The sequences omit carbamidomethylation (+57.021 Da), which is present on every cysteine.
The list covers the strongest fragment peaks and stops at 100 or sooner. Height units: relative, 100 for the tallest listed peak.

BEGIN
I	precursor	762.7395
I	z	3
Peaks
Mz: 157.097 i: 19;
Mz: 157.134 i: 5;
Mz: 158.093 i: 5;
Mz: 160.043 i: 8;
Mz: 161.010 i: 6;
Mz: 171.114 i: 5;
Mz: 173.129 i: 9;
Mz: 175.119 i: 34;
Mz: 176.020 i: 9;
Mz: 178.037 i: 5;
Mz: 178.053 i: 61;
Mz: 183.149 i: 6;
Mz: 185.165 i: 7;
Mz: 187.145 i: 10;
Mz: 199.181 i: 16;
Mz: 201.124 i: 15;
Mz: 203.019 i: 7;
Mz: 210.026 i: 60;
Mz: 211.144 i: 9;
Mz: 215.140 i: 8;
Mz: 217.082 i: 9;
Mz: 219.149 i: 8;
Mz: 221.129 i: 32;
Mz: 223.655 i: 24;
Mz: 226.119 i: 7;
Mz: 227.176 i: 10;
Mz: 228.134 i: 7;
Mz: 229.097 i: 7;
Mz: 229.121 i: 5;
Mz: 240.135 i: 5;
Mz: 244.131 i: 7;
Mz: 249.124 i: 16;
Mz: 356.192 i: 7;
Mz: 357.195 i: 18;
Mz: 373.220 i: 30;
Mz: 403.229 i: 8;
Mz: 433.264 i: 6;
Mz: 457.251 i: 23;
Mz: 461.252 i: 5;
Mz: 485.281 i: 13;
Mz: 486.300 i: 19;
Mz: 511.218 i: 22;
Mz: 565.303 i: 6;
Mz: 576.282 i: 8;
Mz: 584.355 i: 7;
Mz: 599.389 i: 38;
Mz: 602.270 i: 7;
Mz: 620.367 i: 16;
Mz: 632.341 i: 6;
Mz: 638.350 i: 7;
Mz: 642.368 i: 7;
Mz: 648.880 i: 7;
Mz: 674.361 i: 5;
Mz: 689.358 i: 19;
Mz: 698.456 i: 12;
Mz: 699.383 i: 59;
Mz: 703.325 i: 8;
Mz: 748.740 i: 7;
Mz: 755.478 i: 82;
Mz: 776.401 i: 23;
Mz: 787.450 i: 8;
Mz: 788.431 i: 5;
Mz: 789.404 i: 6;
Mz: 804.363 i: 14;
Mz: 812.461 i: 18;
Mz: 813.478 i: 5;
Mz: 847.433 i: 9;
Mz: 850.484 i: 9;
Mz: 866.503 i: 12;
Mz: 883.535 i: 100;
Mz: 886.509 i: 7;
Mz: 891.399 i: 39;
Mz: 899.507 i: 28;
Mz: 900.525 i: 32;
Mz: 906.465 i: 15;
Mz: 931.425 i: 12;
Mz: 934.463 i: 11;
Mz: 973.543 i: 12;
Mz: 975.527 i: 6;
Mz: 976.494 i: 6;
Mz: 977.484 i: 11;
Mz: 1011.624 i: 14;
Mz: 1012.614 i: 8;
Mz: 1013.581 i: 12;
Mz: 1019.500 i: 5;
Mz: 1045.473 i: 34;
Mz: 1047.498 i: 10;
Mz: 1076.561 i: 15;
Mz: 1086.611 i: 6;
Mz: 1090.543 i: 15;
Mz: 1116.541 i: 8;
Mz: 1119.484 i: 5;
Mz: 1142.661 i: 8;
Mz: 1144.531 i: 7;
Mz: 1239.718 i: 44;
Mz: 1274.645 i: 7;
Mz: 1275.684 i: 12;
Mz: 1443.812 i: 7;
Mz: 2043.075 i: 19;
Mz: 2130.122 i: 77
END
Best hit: [+43.0058]-ISGGNDKQGFPMKQGVLLPTR
Confidence in the match: 90%
Modified residues: carbamylation on the N-terminus; Molecular formula: C99H164N30O30S; Calculated monoisotopic mass: 2285.1950 Da; Bond coverage: 14 of 20; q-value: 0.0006; From protein: Small ribosomal subunit protein eS6A (RPS6A, P0CX37); Residues: 52-72; Measured neutral mass: 2285.197 Da
Peak annotations: 175.119 is y1, 373.220 is y3, 486.300 is y4, 599.389 is y5, 698.456 is y6, 755.478 is y7, 883.535 is y8, 1011.624 is y9, 1142.661 is y10, 1239.718 is y11, 620.367 is y11^2, 1443.812 is y13, 850.484 is y15^2, 2043.075 is y19, 2130.122 is y20, 157.097 is b1, 244.131 is b2, 1047.498 is b10, 1144.531 is b11, 158.093 is y1-NH3, 356.192 is y3-NH3, 866.503 is y8-NH3, 433.264 is y8-H2O^2, 226.119 is b2-H2O, 1116.541 is a11, 357.195 is int(PMK), 461.252 is int(KQGF)

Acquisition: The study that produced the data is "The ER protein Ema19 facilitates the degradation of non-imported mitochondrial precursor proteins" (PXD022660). Organisms in this study: Chlamydomonas reinhardtii and Saccharomyces cerevisiae. Sample conditions: material: cell lysate; medium: full medium with 2% glucose; extract: GFP-Trap co-immunoprecipitation, on-bead tryptic digest. Protease for the digest: trypsin. Measurements were performed with Q Exactive HF as the instrument. Fragment m/z values are singly charged equivalents where a charge could be assigned, and as recorded otherwise.